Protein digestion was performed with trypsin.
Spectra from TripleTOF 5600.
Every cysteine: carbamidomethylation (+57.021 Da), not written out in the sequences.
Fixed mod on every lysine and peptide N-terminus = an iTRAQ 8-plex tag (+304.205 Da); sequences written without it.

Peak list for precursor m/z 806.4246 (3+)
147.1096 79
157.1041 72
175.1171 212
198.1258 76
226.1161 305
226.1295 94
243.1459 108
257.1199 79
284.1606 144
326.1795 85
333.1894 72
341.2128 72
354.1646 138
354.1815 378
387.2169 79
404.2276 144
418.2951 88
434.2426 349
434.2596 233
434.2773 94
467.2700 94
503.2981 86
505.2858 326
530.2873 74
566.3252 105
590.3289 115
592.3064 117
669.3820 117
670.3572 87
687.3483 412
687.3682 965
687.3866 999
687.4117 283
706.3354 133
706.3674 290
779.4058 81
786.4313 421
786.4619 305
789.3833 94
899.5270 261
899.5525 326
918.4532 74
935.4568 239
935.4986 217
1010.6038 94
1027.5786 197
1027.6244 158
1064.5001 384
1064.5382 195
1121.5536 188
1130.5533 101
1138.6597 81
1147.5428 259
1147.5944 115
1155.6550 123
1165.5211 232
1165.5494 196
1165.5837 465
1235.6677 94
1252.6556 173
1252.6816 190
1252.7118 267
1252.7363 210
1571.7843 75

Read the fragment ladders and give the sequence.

The 3+ precursor at m/z 806.4246 corresponds to a neutral mass of 2416.252 Da.

y series (read from the C-terminus; start 19.018, water plus a proton):
y1 175.1171: +156.0993 = R
y3 333.1894: +158.0723 = possibly A + S, or G + T
y4 404.2276: +71.0382 = A
y5 503.2981: +99.0705 = V
y6 590.3289: +87.0308 = S
y7 687.3866: +97.0577 = P
y8 786.4619: +99.0753 = V
y9 899.5270: +113.0651 = L/I
y10 1027.5786: +128.0516 = Q
y11 1155.6550: +128.0764 = Q
y12 1252.7118: +97.0568 = P
Mass difference, last y ion to MH+: 1164.55 = an unread stretch

b series read N-terminus first; origin at a proton (1.007):
b1 434.2596: +433.2523 = E with the terminal +304.21
b2 505.2858: +71.0262 = A
b4 706.3674: +201.0816 = possibly N + S
b6 935.4568: +229.0894 = possibly D + N, or Q + T
b7 1064.5001: +129.0433 = E
b8 1165.5494: +101.0493 = T

From these steps alone: EA{201.0816}{229.0894}ETPQQLVPSVA{158.0723}R. Mass does not tell L from I, so L stands for either.

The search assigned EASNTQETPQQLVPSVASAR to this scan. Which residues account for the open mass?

- SN: calculated 201.075, observed 201.0816
- TQ: calculated 229.106, observed 229.0894
- SA: calculated 158.069, observed 158.0723
Peptide mass: 2416.250 Da (calculated).

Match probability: 0.99
Ions assigned: 175.1171 [y1] | 243.1459 [y5-H2O++] | 284.1606 [internal VPS] | 333.1894 [y3] | 354.1815 [internal PQQ] | 404.2276 [y4] | 434.2596 [b1] | 503.2981 [y5] | 505.2858 [b2] | 590.3289 [y6] | 670.3572 [y7-NH3] | 687.3866 [y7] | 706.3674 [b4] | 786.4619 [y8] | 899.5270 [y9] | 918.4532 [b6-NH3] | 935.4568 [b6] | 1027.5786 [y10] | 1064.5001 [b7] | 1147.5428 [b8-H2O] | 1155.6550 [y11] | 1165.5494 [b8] | 1235.6677 [y12-NH3] | 1252.7118 [y12]